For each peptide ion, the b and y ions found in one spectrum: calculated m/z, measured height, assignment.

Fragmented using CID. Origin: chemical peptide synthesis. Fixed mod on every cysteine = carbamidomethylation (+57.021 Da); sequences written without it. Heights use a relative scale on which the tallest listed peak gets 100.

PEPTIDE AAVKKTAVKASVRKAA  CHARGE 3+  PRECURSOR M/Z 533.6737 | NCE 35
mz 161.092 intensity 1 (y2), mz 242.150 intensity 3 (b3), mz 289.187 intensity 3 (y3), mz 300.197 intensity 1 (b6^2), mz 316.198 intensity 1 (y6^2), mz 335.716 intensity 1 (b7^2), mz 351.716 intensity 13 (y7^2), mz 370.245 intensity 2 (b4),
mz 385.250 intensity 1 (b8^2), mz 415.764 intensity 28 (y8^2), mz 445.288 intensity 5 (y4), mz 449.298 intensity 71 (b9^2), mz 465.298 intensity 9 (y9^2), mz 484.816 intensity 29 (b10^2), mz 498.340 intensity 27 (b5), mz 500.817 intensity 6 (y10^2),
mz 528.332 intensity 12 (b11^2), mz 544.357 intensity 9 (y5), mz 551.341 intensity 29 (y11^2), mz 577.866 intensity 3 (b12^2), mz 599.388 intensity 6 (b6), mz 615.388 intensity 100 (y12^2), mz 631.389 intensity 50 (y6), mz 655.917 intensity 13 (b13^2),
mz 670.425 intensity 13 (b7), mz 679.436 intensity 78 (y13^2), mz 702.426 intensity 95 (y7), mz 719.964 intensity 11 (b14^2), mz 728.970 intensity 26 (y14^2), mz 755.483 intensity 4 (b15^2), mz 764.488 intensity 7 (y15^2), mz 769.493 intensity 31 (b8),
mz 830.521 intensity 16 (y8), mz 897.588 intensity 3 (b9), mz 929.589 intensity 1 (y9), mz 968.625 intensity 1 (b10), mz 1000.626 intensity 1 (y10), mz 1101.674 intensity 1 (y11), mz 1229.769 intensity 1 (y12)

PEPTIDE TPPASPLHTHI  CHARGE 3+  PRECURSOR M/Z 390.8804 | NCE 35
mz 132.102 intensity 1 (y1), mz 199.108 intensity 7 (b2), mz 254.137 intensity 1 (y4^2), mz 269.161 intensity 1 (y2), mz 296.160 intensity 1 (b3), mz 310.679 intensity 1 (y5^2), mz 359.206 intensity 1 (y6^2), mz 367.198 intensity 1 (b4),
mz 370.208 intensity 2 (y3), mz 401.216 intensity 1 (b8^2), mz 402.722 intensity 1 (y7^2), mz 438.240 intensity 2 (y8^2), mz 454.230 intensity 1 (b5), mz 486.767 intensity 100 (y9^2), mz 507.267 intensity 1 (y4), mz 520.270 intensity 2 (b10^2),
mz 535.293 intensity 4 (y10^2), mz 551.282 intensity 1 (b6), mz 620.352 intensity 1 (y5), mz 664.366 intensity 1 (b7), mz 717.404 intensity 1 (y6), mz 801.425 intensity 1 (b8), mz 804.436 intensity 1 (y7), mz 875.473 intensity 1 (y8),
mz 902.473 intensity 1 (b9)

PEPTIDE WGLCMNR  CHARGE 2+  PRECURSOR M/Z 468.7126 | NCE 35
mz 175.119 intensity 6 (y1), mz 244.108 intensity 56 (b2), mz 289.162 intensity 12 (y2), mz 290.620 intensity 1 (y4^2), mz 347.162 intensity 15 (y5^2), mz 357.192 intensity 28 (b3), mz 420.202 intensity 32 (y3), mz 517.223 intensity 10 (b4),
mz 580.233 intensity 100 (y4), mz 648.263 intensity 8 (b5), mz 693.317 intensity 67 (y5), mz 750.339 intensity 67 (y6), mz 762.306 intensity 2 (b6)

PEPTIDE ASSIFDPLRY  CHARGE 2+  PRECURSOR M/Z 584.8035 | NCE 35
mz 159.076 intensity 1 (b2), mz 182.081 intensity 5 (y1), mz 246.108 intensity 2 (b3), mz 332.177 intensity 1 (y5^2), mz 338.182 intensity 7 (y2), mz 359.193 intensity 11 (b4), mz 405.711 intensity 3 (y6^2), mz 451.266 intensity 2 (y3),
mz 462.253 intensity 2 (y7^2), mz 494.267 intensity 42 (b9^2), mz 505.769 intensity 29 (y8^2), mz 506.261 intensity 29 (b5), mz 548.319 intensity 51 (y4), mz 549.285 intensity 14 (y9^2), mz 621.288 intensity 18 (b6), mz 663.346 intensity 57 (y5),
mz 718.341 intensity 1 (b7), mz 810.414 intensity 100 (y6), mz 831.425 intensity 4 (b8), mz 923.499 intensity 8 (y7), mz 987.526 intensity 14 (b9), mz 1010.531 intensity 10 (y8), mz 1097.563 intensity 1 (y9)

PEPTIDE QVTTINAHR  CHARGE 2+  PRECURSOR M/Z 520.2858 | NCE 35
mz 175.119 intensity 9 (y1), mz 228.134 intensity 21 (b2), mz 249.133 intensity 1 (y4^2), mz 305.675 intensity 1 (y5^2), mz 312.178 intensity 17 (y2), mz 329.182 intensity 6 (b3), mz 356.198 intensity 5 (y6^2), mz 383.215 intensity 14 (y3),
mz 406.722 intensity 20 (y7^2), mz 430.230 intensity 3 (b4), mz 433.230 intensity 2 (b8^2), mz 497.258 intensity 57 (y4), mz 543.314 intensity 3 (b5), mz 610.342 intensity 20 (y5), mz 657.357 intensity 2 (b6), mz 711.390 intensity 31 (y6),
mz 728.394 intensity 5 (b7), mz 812.437 intensity 100 (y7), mz 865.453 intensity 10 (b8), mz 911.506 intensity 2 (y8)

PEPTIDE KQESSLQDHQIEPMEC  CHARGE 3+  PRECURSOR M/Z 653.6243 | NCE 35
mz 237.121 intensity 1 (b4^2), mz 257.161 intensity 1 (b2), mz 280.637 intensity 1 (b5^2), mz 308.091 intensity 6 (y2), mz 337.179 intensity 1 (b6^2), mz 386.203 intensity 1 (b3), mz 439.132 intensity 1 (y3), mz 458.722 intensity 1 (b8^2),
mz 473.235 intensity 1 (b4), mz 522.218 intensity 1 (y8^2), mz 527.252 intensity 1 (b9^2), mz 536.184 intensity 32 (y4), mz 560.267 intensity 1 (b5), mz 591.281 intensity 1 (b10^2), mz 643.761 intensity 1 (y10^2), mz 647.823 intensity 2 (b11^2),
mz 665.227 intensity 3 (y5), mz 673.352 intensity 1 (b6), mz 700.303 intensity 1 (y11^2), mz 712.344 intensity 95 (b12^2), mz 743.819 intensity 1 (y12^2), mz 760.871 intensity 2 (b13^2), mz 778.311 intensity 1 (y6), mz 787.335 intensity 1 (y13^2),
mz 801.410 intensity 1 (b7), mz 826.391 intensity 55 (b14^2), mz 890.912 intensity 100 (b15^2), mz 906.370 intensity 1 (y7), mz 916.437 intensity 1 (b8), mz 1043.428 intensity 1 (y8), mz 1286.514 intensity 1 (y10), mz 1423.681 intensity 1 (b12)

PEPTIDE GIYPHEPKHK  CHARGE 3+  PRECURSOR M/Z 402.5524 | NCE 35
mz 147.113 intensity 1 (y1), mz 171.113 intensity 13 (b2), mz 255.163 intensity 2 (y4^2), mz 284.172 intensity 1 (y2), mz 334.176 intensity 6 (b3), mz 349.169 intensity 1 (b6^2), mz 388.214 intensity 15 (y6^2), mz 397.695 intensity 1 (b7^2),
mz 412.267 intensity 1 (y3), mz 431.229 intensity 1 (b4), mz 436.741 intensity 34 (y7^2), mz 461.743 intensity 1 (b8^2), mz 509.319 intensity 41 (y4), mz 518.272 intensity 100 (y8^2), mz 530.272 intensity 5 (b9^2), mz 574.814 intensity 1 (y9^2),
mz 638.362 intensity 1 (y5), mz 697.330 intensity 1 (b6), mz 775.421 intensity 1 (y6), mz 872.474 intensity 1 (y7), mz 922.478 intensity 1 (b8)